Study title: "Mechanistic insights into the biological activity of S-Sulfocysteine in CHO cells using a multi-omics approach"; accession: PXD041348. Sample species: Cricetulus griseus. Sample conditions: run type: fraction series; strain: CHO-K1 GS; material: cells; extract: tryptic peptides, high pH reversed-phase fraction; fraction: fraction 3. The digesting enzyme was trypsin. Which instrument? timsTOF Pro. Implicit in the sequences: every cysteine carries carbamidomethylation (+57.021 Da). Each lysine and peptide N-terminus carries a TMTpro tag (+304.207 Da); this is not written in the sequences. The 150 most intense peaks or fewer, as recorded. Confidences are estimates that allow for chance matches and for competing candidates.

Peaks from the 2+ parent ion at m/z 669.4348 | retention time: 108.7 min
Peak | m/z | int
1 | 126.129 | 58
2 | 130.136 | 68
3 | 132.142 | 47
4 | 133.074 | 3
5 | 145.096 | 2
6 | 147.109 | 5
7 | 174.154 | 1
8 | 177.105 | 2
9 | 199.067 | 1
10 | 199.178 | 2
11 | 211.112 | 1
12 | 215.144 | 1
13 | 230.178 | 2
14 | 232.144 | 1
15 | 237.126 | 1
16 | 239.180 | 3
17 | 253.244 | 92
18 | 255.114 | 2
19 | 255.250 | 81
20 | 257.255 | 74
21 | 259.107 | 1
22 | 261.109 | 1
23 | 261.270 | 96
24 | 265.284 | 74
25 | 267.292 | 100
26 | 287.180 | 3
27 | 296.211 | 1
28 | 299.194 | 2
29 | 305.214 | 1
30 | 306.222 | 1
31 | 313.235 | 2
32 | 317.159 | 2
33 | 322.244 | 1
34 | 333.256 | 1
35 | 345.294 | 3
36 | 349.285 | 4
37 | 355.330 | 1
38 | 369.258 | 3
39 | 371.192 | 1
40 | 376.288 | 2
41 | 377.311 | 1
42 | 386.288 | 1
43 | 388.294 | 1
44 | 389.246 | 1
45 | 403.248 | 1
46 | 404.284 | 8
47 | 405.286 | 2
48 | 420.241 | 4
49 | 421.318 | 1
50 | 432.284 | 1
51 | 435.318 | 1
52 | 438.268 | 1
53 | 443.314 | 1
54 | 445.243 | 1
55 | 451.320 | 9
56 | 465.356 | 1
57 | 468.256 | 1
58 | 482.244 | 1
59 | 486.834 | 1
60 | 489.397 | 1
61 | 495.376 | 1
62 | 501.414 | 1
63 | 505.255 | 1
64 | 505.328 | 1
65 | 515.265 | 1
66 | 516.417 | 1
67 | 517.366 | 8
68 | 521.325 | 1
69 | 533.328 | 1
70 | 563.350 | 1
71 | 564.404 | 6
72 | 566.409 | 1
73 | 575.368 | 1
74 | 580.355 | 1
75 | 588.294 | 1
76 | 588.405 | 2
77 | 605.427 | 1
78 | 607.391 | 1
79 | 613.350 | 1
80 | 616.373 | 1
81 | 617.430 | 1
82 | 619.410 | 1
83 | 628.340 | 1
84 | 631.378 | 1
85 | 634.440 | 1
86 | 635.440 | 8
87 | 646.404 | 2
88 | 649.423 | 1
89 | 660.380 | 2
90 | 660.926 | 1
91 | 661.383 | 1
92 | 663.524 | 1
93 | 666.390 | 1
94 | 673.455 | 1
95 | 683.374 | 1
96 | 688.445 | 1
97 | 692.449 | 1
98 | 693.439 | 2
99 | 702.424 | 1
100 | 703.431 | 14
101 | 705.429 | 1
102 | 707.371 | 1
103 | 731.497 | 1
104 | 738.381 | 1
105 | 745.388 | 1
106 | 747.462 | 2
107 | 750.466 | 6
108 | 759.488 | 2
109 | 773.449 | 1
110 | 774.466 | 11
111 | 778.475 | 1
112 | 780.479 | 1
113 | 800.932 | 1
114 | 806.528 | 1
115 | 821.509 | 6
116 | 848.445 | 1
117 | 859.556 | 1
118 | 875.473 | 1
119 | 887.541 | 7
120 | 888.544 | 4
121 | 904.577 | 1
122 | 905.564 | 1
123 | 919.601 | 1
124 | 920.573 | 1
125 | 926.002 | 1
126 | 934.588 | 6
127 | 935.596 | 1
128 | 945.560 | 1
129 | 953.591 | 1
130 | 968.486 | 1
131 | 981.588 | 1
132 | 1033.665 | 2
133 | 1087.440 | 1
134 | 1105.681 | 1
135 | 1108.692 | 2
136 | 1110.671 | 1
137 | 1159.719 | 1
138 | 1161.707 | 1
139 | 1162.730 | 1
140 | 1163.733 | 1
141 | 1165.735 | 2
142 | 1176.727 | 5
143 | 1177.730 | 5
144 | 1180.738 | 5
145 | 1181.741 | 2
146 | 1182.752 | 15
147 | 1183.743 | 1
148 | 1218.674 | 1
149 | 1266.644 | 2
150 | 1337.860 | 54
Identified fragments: 126.13 [reporter], 130.14 [reporter], 132.14 [reporter], 305.21 [whole tag], 376.29 [a1], 404.28 [b1], 405.29 [b1 M+1], 451.32 [y1], 517.37 [b2], 564.40 [y2], 588.41 [b3], 617.43 [y3-H2O], 635.44 [y3], 660.93 [prec-NH3^2], 703.43 [b4], 750.47 [y4], 774.47 [b5], 821.51 [y5], 934.59 [y6], 935.60 [y6 M+1], 1337.86 [prec]
Matches: {"VLADALK": "probable"}
Modified residues: only the fixed ones; Molecular formula: C49[13C]14H110N10[15N]4O16; Calculated monoisotopic mass: 1336.8575 Da; Precursor mass error: -1.9 ppm; Order not fixed by the main ion series: none